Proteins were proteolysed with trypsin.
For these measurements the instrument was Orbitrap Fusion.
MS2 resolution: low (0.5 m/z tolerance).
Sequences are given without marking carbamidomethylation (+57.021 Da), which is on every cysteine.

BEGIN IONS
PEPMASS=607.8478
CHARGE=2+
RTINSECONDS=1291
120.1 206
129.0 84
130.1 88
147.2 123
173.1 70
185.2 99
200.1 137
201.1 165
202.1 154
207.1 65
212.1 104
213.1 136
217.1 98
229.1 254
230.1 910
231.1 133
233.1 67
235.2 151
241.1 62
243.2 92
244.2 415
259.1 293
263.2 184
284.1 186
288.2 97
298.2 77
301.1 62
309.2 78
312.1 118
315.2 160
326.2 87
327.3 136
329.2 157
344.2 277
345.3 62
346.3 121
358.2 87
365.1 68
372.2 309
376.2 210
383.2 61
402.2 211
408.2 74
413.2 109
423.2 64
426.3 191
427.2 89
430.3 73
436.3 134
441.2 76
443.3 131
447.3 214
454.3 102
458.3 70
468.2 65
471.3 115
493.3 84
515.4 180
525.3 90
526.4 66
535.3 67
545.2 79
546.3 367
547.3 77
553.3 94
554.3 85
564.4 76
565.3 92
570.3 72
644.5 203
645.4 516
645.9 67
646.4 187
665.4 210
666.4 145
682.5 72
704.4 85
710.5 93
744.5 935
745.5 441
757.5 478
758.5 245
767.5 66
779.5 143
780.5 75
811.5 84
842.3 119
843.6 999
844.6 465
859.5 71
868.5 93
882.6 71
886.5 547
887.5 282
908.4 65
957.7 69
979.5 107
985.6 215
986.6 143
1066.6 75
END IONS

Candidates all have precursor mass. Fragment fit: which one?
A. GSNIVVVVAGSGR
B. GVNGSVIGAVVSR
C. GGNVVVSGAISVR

A

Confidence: firm
Ion assignments:
* 376.2 = y4
* 447.3 = y5
* 546.3 = y6
* 645.4 = y7
* 744.5 = y8
* 843.6 = y9
* 259.1 = b3
* 372.2 = b4
* 471.3 = b5
* 570.3 = b6
* 430.3 = y5-NH3
* 241.1 = b3-H2O
* 454.3 = b5-NH3
* 553.3 = b6-NH3
* 344.2 = a4
* 443.3 = a5
* 547.3 = y6 isotope
* 745.5 = y8 isotope
* 844.6 = y9 isotope